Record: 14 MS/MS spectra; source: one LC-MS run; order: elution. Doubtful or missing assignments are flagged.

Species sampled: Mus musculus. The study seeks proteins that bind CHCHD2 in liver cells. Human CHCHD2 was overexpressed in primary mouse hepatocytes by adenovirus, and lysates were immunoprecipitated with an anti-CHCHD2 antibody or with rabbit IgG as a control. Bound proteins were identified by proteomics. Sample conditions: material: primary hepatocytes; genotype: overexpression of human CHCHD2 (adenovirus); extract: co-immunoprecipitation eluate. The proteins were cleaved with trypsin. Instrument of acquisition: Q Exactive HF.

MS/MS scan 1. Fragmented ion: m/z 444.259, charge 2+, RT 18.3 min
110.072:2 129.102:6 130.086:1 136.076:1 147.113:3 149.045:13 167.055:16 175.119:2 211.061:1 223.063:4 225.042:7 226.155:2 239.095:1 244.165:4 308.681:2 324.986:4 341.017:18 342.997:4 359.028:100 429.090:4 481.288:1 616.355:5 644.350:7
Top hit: none found

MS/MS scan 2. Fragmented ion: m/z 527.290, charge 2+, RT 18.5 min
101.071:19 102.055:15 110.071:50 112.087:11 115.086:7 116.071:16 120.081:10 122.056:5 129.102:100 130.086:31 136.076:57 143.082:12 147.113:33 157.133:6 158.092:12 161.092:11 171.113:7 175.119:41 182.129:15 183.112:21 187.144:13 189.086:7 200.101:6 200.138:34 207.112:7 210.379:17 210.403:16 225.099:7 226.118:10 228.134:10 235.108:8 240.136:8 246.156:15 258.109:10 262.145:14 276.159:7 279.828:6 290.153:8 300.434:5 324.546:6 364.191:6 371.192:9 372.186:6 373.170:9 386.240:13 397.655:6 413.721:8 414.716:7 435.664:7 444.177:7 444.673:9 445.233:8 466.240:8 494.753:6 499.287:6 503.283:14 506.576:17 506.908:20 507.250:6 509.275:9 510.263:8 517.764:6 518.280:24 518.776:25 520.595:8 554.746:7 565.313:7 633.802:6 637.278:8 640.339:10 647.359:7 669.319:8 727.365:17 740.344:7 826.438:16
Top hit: QVVSHLQDK
Certainty: probable, 85%
PTMs: none
Explained intensity: 43%
Residues the ladder does not order: Q1-V2, L6-Q7
Assignments: a1 (101.071), imm H (110.071), y1-H2O (129.102), y1-NH3 (130.086), y1 (147.113), a2 (200.138), b2 (228.134), y2 (262.145), y6²⁺ (364.191), y3-H2O (372.186), y3-NH3 (373.170), y7²⁺ (413.721), b8-H2O²⁺ (445.233), int SHLQ (466.240), y4 (503.283), p-H2O²⁺ (518.280), p-NH3²⁺ (518.776), y5 (640.339), b6-NH3 (647.359), y6 (727.365), y7 (826.438)

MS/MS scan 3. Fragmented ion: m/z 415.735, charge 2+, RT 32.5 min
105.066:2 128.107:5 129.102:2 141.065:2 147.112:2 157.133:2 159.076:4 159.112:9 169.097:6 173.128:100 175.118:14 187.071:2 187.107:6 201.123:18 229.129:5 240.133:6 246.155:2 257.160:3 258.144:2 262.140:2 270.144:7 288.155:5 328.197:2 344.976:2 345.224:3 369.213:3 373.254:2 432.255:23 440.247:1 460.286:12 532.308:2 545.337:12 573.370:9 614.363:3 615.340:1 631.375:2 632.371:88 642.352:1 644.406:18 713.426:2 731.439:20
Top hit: GEVGLLDK
Certainty: uncertain, 50%
Assignments: y1-H2O (129.102), y1 (147.112), a2 (159.076), b2 (187.071), a3 (258.144), y2 (262.140), y5 (545.337), y6 (644.406)

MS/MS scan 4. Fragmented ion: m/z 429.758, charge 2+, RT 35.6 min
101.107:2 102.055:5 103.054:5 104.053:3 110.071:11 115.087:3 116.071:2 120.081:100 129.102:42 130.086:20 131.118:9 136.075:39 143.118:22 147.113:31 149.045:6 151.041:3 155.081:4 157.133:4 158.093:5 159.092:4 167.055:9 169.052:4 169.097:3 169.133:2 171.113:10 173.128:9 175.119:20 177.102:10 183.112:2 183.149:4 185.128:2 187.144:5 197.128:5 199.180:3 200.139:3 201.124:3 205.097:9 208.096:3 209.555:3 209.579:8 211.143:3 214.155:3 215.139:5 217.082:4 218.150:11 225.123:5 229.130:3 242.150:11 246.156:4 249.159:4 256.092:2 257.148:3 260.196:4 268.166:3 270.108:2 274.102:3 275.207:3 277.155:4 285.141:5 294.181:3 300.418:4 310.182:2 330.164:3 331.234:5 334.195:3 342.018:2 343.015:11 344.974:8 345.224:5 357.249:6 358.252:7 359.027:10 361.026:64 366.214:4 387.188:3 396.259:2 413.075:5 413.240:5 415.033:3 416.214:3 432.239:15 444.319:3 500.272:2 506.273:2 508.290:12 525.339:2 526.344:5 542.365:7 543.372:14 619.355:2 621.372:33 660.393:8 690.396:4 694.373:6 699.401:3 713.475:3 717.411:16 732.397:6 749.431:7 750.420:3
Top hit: no reliable match

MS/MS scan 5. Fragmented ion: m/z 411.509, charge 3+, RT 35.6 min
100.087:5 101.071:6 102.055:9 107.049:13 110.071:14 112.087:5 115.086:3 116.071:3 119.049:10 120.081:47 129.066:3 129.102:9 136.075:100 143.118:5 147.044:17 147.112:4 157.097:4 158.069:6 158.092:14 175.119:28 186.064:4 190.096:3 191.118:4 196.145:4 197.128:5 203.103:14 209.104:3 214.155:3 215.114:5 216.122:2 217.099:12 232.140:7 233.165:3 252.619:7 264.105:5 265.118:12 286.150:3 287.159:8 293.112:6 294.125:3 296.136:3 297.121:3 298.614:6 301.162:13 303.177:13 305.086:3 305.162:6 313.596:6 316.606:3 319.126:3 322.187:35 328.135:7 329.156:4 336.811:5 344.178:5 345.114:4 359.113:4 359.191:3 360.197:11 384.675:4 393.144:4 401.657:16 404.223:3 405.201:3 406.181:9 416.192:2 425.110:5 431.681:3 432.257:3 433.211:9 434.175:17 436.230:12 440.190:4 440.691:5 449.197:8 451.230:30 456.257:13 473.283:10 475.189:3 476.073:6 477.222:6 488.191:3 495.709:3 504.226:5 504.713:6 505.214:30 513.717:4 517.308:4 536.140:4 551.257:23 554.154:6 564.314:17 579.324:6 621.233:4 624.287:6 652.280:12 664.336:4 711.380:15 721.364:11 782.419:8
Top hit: unidentified

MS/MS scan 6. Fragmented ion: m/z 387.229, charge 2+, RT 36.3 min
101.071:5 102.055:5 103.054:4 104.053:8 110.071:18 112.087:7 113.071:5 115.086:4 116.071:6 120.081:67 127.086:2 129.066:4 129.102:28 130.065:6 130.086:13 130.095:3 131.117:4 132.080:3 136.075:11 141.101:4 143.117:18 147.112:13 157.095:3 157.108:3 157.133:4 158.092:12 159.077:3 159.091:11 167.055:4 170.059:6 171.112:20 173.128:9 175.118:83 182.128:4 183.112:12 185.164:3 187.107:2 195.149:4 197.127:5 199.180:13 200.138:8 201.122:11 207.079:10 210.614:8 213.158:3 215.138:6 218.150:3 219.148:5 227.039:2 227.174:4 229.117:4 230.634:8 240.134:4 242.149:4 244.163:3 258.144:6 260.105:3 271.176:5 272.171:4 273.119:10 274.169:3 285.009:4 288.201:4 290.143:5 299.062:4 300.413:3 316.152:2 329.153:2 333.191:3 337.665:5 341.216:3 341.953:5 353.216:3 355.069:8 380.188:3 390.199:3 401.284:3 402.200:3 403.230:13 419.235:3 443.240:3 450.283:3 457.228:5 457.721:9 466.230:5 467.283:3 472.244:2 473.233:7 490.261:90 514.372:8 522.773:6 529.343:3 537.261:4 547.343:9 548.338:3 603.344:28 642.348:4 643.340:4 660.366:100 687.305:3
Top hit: LGISLDR
Certainty: uncertain, 45%
Not ruled out: IGLSLDR, uncertain, 45%
The sequence fits with Ile and with Leu.
Assignments for the leading candidate: imm R-NH3 (112.087), a2 (143.117), y1-H2O (157.108), y1-NH3 (158.092), b2 (171.112), int IS-CO (173.128), y1 (175.118), int IS-H2O (183.112), int IS (201.122), int LD (229.117), int GIS-H2O (240.134), int GIS (258.144), y2-NH3 (273.119), y2 (290.143), b4-H2O (353.216), y3 (403.230), y4-NH3 (473.233), y4 (490.261), y5 (603.344), y6-NH3 (643.340), y6 (660.366)

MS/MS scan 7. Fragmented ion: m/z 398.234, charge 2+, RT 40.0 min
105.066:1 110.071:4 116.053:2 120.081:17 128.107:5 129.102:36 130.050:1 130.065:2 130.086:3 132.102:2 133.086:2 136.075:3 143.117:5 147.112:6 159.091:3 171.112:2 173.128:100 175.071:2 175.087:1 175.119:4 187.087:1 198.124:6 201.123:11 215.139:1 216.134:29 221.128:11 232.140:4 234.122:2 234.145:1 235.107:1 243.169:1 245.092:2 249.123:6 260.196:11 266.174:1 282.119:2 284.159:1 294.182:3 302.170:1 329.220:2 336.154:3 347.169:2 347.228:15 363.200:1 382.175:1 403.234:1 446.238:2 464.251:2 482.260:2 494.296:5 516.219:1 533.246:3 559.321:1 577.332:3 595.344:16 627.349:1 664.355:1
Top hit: SITFSKL
Certainty: favoured, 80%
Assignments: imm F (120.081), y1 (132.102), a2 (173.128), int SK-H2O (198.124), b2 (201.123), int IT (215.139), int SK (216.134), int TF-CO (221.128), int FS (235.107), y2-NH3 (243.169), int TF (249.123), y2 (260.196), b3-H2O (284.159), b3 (302.170), y3-H2O (329.220), int TFS (336.154), y3 (347.228), int FSK (363.200), int TFSK (464.251), y4 (494.296), y5-H2O (577.332), y5 (595.344)

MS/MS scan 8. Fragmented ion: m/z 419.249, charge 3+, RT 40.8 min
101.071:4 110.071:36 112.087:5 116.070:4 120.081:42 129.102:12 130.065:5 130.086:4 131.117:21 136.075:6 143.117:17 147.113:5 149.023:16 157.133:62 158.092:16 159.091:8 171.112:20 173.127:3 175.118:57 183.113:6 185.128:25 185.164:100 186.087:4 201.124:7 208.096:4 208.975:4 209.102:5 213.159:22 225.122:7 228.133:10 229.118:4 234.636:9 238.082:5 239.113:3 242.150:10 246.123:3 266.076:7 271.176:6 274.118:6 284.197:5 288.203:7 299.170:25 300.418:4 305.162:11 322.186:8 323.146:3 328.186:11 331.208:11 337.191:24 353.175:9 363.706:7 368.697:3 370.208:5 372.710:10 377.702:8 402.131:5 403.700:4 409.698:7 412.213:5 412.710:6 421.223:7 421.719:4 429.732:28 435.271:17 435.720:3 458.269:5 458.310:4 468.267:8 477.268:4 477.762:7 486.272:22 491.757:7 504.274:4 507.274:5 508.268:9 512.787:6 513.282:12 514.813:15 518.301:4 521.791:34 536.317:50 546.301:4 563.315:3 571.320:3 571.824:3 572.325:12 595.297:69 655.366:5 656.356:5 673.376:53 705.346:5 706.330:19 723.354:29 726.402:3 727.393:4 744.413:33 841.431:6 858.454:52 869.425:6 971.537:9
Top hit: unknown

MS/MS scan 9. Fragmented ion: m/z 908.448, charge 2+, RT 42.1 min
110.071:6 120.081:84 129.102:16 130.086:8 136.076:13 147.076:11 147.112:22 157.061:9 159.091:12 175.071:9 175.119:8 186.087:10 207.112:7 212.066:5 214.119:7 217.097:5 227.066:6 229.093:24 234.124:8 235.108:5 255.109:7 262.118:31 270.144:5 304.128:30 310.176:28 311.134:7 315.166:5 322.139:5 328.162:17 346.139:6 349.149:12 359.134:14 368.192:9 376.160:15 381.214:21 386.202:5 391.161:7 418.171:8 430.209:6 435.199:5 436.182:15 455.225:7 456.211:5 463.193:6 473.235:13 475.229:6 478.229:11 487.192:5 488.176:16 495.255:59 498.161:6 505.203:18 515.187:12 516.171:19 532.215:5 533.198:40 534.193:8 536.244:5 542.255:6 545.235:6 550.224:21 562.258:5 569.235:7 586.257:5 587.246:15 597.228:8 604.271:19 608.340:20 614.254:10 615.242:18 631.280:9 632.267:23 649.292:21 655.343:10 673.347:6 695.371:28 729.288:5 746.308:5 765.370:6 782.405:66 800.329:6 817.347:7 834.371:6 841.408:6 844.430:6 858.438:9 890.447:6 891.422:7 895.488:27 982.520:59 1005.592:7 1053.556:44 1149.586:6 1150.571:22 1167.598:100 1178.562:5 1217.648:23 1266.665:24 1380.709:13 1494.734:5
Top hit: unidentified

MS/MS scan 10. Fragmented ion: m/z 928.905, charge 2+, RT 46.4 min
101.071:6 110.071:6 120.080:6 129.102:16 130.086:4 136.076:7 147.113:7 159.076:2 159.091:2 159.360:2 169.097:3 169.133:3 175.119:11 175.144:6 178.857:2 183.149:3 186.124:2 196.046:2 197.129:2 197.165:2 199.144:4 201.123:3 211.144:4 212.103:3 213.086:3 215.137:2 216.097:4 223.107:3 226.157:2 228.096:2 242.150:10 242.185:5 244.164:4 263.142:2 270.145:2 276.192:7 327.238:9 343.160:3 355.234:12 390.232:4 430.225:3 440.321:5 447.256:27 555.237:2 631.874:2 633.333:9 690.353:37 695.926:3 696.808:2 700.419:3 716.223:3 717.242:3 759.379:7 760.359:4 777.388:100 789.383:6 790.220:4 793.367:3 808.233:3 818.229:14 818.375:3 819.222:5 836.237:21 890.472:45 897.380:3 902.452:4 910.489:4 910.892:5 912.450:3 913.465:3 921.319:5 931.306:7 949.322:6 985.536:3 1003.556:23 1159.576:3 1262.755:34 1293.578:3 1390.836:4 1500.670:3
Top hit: no reliable match

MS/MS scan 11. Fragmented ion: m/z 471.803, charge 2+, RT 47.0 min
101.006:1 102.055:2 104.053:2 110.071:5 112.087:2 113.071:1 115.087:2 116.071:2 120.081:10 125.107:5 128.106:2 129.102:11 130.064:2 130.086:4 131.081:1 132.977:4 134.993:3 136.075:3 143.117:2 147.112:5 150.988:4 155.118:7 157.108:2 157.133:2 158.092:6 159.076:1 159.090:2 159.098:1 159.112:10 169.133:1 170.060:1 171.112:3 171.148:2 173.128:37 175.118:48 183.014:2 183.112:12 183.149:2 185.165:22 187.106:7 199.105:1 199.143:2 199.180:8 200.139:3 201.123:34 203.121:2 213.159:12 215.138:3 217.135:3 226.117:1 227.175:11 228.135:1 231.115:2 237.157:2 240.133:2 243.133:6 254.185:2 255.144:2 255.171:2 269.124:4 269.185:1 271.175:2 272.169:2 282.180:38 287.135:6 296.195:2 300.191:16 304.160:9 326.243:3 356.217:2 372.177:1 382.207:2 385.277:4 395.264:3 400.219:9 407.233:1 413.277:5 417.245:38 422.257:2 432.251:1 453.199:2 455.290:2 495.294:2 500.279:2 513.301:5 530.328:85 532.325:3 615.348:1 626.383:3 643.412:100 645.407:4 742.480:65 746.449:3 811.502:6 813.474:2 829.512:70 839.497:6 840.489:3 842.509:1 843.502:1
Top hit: LSVLLLER
Certainty: probable, 95%
PTMs: none
Explained intensity: 80%
Residues the ladder does not order: none
Assignments: imm E (102.055), imm R-NH3 (112.087), y1-H2O (157.108), y1-NH3 (158.092), int SV-CO (159.112), a2 (173.128), y1 (175.118), b2-H2O (183.112), int VL-CO (185.165), int SV (187.106), int LL-CO (199.180), b2 (201.123), int VL (213.159), int LE-CO (215.138), int LL (227.175), int LE (243.133), b3-H2O (282.180), y2-NH3 (287.135), b3 (300.191), y2 (304.160), int VLL (326.243), int LLE (356.217), a4 (385.277), b4-H2O (395.264), y3-NH3 (400.219), b4 (413.277), y3 (417.245), y4-NH3 (513.301), y4 (530.328), y5-NH3 (626.383), y5 (643.412), y6 (742.480), y7-H2O (811.502), y7 (829.512)

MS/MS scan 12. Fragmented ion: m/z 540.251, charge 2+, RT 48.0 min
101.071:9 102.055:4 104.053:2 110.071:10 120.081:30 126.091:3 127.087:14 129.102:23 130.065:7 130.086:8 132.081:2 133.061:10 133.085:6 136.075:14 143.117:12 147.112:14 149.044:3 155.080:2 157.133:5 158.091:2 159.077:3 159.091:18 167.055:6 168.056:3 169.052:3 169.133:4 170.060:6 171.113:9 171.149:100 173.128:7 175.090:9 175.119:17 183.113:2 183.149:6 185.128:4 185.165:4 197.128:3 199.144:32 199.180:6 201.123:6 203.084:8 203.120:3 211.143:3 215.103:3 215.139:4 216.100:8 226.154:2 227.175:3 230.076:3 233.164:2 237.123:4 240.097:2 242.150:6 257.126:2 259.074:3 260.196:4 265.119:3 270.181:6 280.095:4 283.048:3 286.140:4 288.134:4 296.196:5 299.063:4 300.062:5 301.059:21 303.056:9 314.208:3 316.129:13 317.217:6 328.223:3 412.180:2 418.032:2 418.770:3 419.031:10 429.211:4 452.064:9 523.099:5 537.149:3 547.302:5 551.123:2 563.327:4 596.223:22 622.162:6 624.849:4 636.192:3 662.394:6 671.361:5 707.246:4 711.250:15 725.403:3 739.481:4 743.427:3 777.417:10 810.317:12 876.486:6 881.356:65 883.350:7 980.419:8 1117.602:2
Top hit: no reliable match

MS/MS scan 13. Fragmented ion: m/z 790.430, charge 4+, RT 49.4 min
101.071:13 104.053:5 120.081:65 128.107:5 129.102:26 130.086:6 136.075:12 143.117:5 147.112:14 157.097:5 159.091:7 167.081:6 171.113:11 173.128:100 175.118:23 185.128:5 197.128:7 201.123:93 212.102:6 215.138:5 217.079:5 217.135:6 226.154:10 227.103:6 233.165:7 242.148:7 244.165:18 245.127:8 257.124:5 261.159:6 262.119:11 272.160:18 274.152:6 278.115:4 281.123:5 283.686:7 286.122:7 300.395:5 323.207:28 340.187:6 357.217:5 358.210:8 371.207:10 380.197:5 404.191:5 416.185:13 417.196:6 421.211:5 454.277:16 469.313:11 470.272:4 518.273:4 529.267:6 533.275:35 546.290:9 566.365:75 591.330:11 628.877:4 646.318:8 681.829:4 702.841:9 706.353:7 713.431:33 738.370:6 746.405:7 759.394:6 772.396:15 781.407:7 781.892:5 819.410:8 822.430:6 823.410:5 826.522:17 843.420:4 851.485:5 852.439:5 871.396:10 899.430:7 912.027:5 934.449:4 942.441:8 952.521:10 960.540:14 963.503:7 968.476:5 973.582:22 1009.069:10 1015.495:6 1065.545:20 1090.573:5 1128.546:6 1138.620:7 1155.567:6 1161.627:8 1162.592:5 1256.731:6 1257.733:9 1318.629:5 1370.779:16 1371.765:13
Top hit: none found

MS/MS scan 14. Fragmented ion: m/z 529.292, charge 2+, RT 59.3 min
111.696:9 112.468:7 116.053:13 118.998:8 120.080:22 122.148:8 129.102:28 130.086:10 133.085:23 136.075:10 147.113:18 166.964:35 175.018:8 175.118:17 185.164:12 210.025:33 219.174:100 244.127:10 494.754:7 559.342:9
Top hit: unidentified